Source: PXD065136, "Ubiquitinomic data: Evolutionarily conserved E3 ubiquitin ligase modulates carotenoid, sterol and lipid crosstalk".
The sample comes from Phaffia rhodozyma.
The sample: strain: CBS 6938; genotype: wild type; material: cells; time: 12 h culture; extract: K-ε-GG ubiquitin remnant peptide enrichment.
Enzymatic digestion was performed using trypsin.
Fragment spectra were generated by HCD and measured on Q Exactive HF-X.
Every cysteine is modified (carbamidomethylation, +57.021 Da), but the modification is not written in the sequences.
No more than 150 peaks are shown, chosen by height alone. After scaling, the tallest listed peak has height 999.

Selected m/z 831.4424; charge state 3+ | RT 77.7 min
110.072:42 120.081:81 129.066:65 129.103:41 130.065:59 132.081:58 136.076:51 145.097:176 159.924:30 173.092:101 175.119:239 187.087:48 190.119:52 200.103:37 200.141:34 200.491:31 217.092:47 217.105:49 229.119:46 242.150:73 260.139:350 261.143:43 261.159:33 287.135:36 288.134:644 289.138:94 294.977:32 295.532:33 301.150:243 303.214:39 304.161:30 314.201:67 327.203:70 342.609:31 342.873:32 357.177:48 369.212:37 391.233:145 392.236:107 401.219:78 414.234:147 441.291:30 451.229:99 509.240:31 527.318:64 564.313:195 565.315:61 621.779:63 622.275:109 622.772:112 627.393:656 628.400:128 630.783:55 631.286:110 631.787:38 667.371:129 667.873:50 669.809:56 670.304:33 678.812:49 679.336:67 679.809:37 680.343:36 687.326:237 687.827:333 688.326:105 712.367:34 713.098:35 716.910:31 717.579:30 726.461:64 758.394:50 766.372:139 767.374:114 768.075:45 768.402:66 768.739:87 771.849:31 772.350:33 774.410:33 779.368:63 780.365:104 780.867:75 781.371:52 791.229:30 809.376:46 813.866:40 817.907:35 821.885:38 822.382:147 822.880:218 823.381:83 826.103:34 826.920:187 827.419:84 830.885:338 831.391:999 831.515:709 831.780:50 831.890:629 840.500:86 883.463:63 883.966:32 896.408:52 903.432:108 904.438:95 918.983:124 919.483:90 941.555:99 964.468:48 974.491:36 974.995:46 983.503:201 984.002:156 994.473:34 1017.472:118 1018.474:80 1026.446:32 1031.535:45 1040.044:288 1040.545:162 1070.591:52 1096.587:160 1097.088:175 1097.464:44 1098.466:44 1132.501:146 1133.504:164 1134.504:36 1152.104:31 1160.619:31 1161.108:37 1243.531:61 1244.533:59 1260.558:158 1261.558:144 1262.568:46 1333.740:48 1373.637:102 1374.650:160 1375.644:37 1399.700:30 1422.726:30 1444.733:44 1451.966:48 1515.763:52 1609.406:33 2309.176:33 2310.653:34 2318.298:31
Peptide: TAQLLEALHASTADETNVPINKR
Estimated confidence: 99%
Chemical formula: C106H178N32O37; Error: +0.9 ppm; Backbone bonds with an ion: 15 of 22; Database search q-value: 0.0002; Observed mass: 2491.305 Da
Fragment ions:
110.072 imm H
145.097 a2
173.092 b2
175.119 y1
301.150 b3
303.214 y2
314.201 y5^2
414.234 b4
527.318 b5
627.393 y5
628.400 y5 M+1
726.461 y6
758.394 y14^2
817.907 b16-18^2
840.500 y7
883.463 y16^2
883.966 y16^2 M+1
918.983 y17^2
919.483 y17^2 M+1
941.555 y8
974.491 y18-18^2
974.995 y18-18^2 M+1
983.503 y18^2
984.002 y18^2 M+1
1040.044 y19^2
1040.545 y19^2 M+1
1070.591 y9
1096.587 y20^2
1097.088 y20^2 M+1
1152.104 y21-17^2
1160.619 y21^2
1422.726 b14
1444.733 y13
1515.763 y14
Probably co-isolated: TWLQDNHSDLFER (2+), giving b2 288.134, y2 304.161, b3 401.219, y3 451.229, y4 564.313, y5 679.336, y6 766.372, y7 903.432, y8 1017.472, b9 1097.464, y9 1132.501, y10 1260.558, y11 1373.637